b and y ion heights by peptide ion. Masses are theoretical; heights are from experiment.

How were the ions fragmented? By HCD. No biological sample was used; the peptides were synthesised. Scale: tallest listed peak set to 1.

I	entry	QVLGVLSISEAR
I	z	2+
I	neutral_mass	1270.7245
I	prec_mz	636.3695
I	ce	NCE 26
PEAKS
(175.119 0.02) <y1>
(228.134 0.44) <b2>
(246.156 0.08) <y2>
(341.218 0.15) <b3>
(375.199 0.03) <y3>
(398.240 0.07) <b4>
(462.231 0.19) <y4>
(497.308 0.12) <b5>
(522.806 0.05) <y10(2+)>
(575.315 0.16) <y5>
(610.392 0.05) <b6>
(662.347 0.67) <y6>
(775.431 1.00) <y7>
(874.499 0.16) <y8>
(931.521 0.73) <y9>
(1044.605 0.96) <y10>
(1143.673 0.02) <y11>
END

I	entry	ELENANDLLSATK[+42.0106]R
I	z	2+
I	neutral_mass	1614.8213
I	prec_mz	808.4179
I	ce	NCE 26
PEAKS
(175.119 0.07) <y1>
(243.134 0.12) <b2>
(345.224 0.12) <y2>
(372.177 0.08) <b3>
(446.272 0.28) <y3>
(486.219 0.03) <b4>
(517.309 0.28) <y4>
(557.257 0.13) <b5>
(604.341 1.00) <y5>
(622.833 0.01) <y11(2+)>
(671.299 0.04) <b6>
(687.355 0.06) <y12(2+)>
(717.425 0.55) <y6>
(786.326 0.04) <b7>
(830.509 0.28) <y7>
(899.411 0.06) <b8>
(945.536 0.29) <y8>
(1012.495 0.05) <b9>
(1059.579 0.54) <y9>
(1130.616 0.23) <y10>
(1244.659 0.26) <y11>
(1373.702 0.08) <y12>
END

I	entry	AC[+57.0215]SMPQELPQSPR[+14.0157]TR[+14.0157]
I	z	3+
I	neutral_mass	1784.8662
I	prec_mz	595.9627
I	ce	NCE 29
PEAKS
(189.135 0.01) <y1>
(232.075 0.09) <b2>
(319.107 0.14) <b3>
(435.251 0.05) <y7(2+)>
(450.148 0.01) <b4>
(491.793 0.06) <y8(2+)>
(556.315 0.05) <y9(2+)>
(620.344 0.04) <y10(2+)>
(668.870 1.00) <y11(2+)>
(734.390 0.09) <y12(2+)>
(777.906 0.37) <y13(2+)>
(869.495 0.03) <y7>
END

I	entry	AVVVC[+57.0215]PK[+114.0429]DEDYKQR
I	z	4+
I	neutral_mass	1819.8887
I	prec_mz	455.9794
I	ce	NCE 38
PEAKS
(171.113 0.29) <b2>
(175.119 0.21) <y1>
(216.140 0.02) <y3(2+)>
(270.181 0.07) <b3>
(297.672 0.30) <y4(2+)>
(303.178 0.30) <y2>
(355.185 0.04) <y5(2+)>
(419.706 0.03) <y6(2+)>
(431.272 0.27) <y3>
(431.546 0.02) <y9(3+)>
(477.220 0.03) <y7(2+)>
(484.889 0.02) <y10(3+)>
(594.336 0.45) <y4>
(598.289 0.13) <y8(2+)>
(646.815 1.00) <y9(2+)>
(709.363 0.20) <y5>
(726.830 0.15) <y10(2+)>
(838.405 0.24) <y6>
(953.432 0.60) <y7>
(1195.570 0.17) <y8>
(1292.623 0.10) <y9>
END